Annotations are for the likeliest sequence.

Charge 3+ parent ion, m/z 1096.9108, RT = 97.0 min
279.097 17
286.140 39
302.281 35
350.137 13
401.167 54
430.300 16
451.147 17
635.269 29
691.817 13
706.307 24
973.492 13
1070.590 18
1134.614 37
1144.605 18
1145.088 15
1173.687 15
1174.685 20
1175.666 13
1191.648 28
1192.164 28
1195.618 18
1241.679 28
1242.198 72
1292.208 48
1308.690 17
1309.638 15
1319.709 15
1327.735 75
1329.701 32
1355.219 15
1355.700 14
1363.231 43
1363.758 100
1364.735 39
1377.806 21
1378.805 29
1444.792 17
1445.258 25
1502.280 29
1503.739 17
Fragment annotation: 430.300: y4, 1377.806: y12, 1070.590: y18²⁺, 1134.614: y19²⁺ +Q, 1241.679: y21²⁺ +TI, 1292.208: y22²⁺ +T, 1327.735: y23²⁺ +A, 1363.231: y24²⁺ +A, 1444.792: y25²⁺ +Y, 1502.280: y26²⁺ +D, 286.140: b3 +DGI, 401.167: b4 +D, 635.269: b6 +YA, 706.307: b7 +A, 279.097: DY internal, 1378.805: y12+i
Peptide: DGIDYAATTIQSNYERIPFLFTVKDLVAK (prob. 0.90)
PTMs: none | Elemental formula: C151H234N36O46 | Matched intensity: 46% | Bonds covered: 10 of 28 | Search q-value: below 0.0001 | Protein match: Manganese stabilising protein (PsbO, D8LG03) | Location: 176-204 | Taxon: Ectocarpus siliculosus | Order not shown by the fragments: D1-I3, T9-I10, S12-I17, P18-D25, L26-K29

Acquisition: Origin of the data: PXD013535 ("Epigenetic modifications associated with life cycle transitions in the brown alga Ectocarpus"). The sample derives from Ectocarpus siliculosus. Experimental condition: strain: Ec32; material: histones from isolated nuclei; extract: acid-extracted histones, SDS-PAGE gel band, protease digest. The peptides come from proteins digested with trypsin. Measured on Q Exactive HF-X (HCD).